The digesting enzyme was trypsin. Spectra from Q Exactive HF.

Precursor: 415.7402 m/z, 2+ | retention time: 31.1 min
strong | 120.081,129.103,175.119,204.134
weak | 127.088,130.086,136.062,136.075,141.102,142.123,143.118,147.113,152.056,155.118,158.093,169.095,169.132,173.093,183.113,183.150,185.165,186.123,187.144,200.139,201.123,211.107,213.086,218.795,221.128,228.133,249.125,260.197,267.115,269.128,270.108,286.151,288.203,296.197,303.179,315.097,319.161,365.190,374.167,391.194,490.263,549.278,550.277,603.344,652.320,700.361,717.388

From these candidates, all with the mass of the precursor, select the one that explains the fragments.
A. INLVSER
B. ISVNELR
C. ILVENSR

Choice A, INLVSER.

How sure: very strong, 99%
Ion assignments: 158.093 y1-NH3, 175.119 y1, 200.139 a2, 211.107 b2-NH3, 228.133 b2, 286.151 y2-H2O, 374.167 y3-NH3, 391.194 y3, 490.263 y4, 603.344 y5, 700.361 y6-NH3, 717.388 y6